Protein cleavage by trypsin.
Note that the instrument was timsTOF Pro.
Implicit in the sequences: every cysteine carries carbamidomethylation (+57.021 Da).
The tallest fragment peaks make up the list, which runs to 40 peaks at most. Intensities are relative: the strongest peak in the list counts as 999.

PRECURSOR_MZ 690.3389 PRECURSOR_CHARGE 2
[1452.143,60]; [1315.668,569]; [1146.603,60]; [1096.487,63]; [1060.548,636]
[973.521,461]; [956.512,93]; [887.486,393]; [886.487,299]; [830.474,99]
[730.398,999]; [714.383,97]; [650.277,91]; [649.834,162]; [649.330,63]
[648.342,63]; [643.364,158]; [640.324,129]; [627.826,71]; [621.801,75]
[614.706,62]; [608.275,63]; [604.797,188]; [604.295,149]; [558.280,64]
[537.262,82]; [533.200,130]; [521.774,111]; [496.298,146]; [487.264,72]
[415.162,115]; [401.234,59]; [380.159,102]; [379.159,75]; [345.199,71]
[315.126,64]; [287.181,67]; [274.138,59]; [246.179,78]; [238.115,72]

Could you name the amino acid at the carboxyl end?
R, arginine.

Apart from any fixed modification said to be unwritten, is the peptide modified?
Yes, it bears oxidation on M3.

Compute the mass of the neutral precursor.
The value is 1378.663 Da, the product of (m/z − 1.00728) and 2.

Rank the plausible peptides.
TAM[Oxidation]SSGVSFAHLR (99%)

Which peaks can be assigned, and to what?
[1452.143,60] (?); [1315.668,569] (?); [1146.603,60] (?); [1096.487,63] (?); [1060.548,636] (y10)
[973.521,461] (y9); [956.512,93] (?); [887.486,393] (?); [886.487,299] (y8); [830.474,99] (?)
[730.398,999] (y6); [714.383,97] (?); [650.277,91] (b7); [649.834,162] (?); [649.330,63] (?)
[648.342,63] (?); [643.364,158] (y5); [640.324,129] (?); [627.826,71] (?); [621.801,75] (?)
[614.706,62] (?); [608.275,63] (?); [604.797,188] (y11^2 isotope); [604.295,149] (y11^2); [558.280,64] (?)
[537.262,82] (?); [533.200,130] (b6-18); [521.774,111] (y10-18^2); [496.298,146] (y4); [487.264,72] (y9^2)
[415.162,115] (?); [401.234,59] (?); [380.159,102] (?); [379.159,75] (?); [345.199,71] (?)
[315.126,64] (?); [287.181,67] (?); [274.138,59] (?); [246.179,78] (?); [238.115,72] (?)